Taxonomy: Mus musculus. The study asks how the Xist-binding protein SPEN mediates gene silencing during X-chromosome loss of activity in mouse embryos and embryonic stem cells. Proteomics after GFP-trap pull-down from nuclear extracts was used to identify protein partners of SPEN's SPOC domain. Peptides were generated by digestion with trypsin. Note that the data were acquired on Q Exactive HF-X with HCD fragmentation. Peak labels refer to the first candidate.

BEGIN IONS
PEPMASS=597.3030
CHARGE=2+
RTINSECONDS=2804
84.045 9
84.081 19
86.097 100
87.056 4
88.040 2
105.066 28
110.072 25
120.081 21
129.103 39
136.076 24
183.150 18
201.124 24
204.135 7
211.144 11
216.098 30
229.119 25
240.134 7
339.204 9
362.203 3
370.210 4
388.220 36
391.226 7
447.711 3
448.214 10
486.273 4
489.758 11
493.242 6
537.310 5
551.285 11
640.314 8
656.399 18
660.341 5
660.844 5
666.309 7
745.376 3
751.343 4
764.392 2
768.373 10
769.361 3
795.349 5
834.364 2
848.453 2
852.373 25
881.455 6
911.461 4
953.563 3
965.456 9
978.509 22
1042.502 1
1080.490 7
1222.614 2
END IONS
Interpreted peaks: y_3+ = 362.20 | y_4+ = 493.24 | y_5+ = 640.31 | y_6+ = 768.37 | y_7+ = 881.46 | y_8+ = 978.51 | y_8++ = 489.76 | b_2+ = 216.10 | y_1-H2O+ = 129.10 | y_6-NH3+ = 751.34 | QPL internal = 339.20 | PLQF internal = 486.27 | PLQFMQ internal = 745.38 | imm Q-NH3 = 84.05 | imm K-NH3 = 84.08 | imm L/I = 86.10 | imm F = 120.08
Top hit: SQPLQFMQSK
ID confidence: confident, 99%
Modified residues: none
Formula: C52H84N14O16S
Calculated monoisotopic mass: 1192.5910 Da
Precursor error: +0.3 ppm
Backbone bonds with an ion: 6 of 9
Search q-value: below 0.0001
Taxon: Mus musculus
Measured neutral mass: 1192.591 Da
Likely co-fragmented peptide: LDLGEDYPSGK, charge 2, m/z 597.29; its peaks: y_2+ = 204.14 | b_2+ = 229.12 | y_4+ = 388.22 | y_5+ = 551.29 | y_6+ = 666.31 | y_7+ = 795.35 | y_8+ = 852.37 | y_9+ = 965.46 | y_10+ = 1080.49